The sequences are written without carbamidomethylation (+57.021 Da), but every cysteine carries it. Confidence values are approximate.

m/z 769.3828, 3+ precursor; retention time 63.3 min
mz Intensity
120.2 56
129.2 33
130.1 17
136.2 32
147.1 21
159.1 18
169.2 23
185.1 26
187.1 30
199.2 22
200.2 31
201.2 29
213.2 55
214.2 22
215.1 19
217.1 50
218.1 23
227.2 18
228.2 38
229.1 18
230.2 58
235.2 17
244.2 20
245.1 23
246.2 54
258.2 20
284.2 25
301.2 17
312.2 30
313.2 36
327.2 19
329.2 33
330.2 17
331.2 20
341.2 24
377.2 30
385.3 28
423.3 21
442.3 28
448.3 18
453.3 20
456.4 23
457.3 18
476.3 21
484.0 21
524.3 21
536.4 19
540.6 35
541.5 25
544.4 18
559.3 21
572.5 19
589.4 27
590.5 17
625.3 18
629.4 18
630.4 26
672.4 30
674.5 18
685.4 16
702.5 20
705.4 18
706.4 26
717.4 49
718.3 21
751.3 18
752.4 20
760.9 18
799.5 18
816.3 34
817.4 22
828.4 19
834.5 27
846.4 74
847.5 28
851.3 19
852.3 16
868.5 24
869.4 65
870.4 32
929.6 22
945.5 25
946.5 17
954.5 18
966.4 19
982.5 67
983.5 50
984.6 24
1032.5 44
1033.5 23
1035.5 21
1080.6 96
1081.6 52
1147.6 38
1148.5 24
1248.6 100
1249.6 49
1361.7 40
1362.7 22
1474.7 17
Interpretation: EWHATEDIPFPDVPPEVLSK (99%)
Chemical formula: C107H156N24O33 | Monoisotopic mass: 2305.1267 Da | Error: -0.0 ppm | Share of listed intensity explained: 23% | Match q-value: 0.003 | Protein: Uncharacterized protein (A0A913X4I0) | Organism: Exaiptasia diaphana | Neutral mass: 2305.127 Da
Peak annotations: {"immonium F": 120.2, "y1-H2O": 129.2, "y1": 147.1, "immonium W": 159.1, "b3^2": 227.2, "b5^2": 313.2, "y7^2": 385.3, "b3": 453.3, "b4": 524.3, "y10^2 or b9^2": 540.6, "b5": 625.3, "y6": 672.4, "y7-NH3": 752.4, "b7-H2O": 851.3, "y8": 868.5, "b7": 869.4, "b7 isotope": 870.4, "a8": 954.5, "b8": 982.5, "y10 or b19^2": 1080.6}

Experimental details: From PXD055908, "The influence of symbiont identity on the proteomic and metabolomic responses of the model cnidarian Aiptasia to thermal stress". The sample was prepared from Exaiptasia diaphana. Recorded for this sample: material: host tissue fraction (symbionts removed). Protease: trypsin. The fragmentation method was HCD, and the measurements were made on Orbitrap Fusion Lumos. Fragments were measured at unit resolution, so match them within 0.5 m/z.